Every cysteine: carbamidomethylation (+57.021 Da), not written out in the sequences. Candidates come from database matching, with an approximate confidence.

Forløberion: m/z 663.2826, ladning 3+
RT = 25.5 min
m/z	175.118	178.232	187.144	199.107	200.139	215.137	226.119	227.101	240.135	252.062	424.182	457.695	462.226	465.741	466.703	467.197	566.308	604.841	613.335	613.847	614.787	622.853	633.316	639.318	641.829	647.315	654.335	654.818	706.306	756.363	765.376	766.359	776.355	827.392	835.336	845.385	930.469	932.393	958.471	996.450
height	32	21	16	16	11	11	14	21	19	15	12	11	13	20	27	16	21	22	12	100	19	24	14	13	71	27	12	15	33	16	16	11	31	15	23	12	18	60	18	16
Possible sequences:
- LKASSCES[Phospho]IPEEDSEAR - 0.95
Modifications: phosphorylation on S8
Error: +0.9 ppm
Bond coverage: 7 of 16
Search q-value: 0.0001
Measured neutral mass: 1986.826 Da
Marked peaks: 175.118 [y_1], 457.695 [y_8-H2O^2+], 462.226 [y_4], 466.703 [y_8^2+], 647.315 [b_6], 706.306 [y_6], 776.355 [b_7], 835.336 [y_7], 845.385 [b_8-H3PO4], 932.393 [y_8], 958.471 [b_9-H3PO4]

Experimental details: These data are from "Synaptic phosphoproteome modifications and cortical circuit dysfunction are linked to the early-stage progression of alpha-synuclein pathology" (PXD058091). The sample comes from Mus musculus. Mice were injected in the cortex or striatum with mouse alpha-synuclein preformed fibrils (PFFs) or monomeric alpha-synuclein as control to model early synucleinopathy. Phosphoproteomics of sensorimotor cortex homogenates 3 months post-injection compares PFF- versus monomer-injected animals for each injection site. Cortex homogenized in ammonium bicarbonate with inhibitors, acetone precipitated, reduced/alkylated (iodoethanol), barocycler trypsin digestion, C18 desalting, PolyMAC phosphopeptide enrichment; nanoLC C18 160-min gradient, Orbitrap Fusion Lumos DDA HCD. Sample details: strain: C57; material: sensorimotor cortex homogenate; treatment: alpha-synuclein preformed fibrils; time: 3 months post-injection; extract: phosphopeptide enrichment (PolyMAC). Proteolytic enzyme: trypsin. Spectra were acquired by HCD fragmentation; the instrument was Orbitrap Fusion Lumos.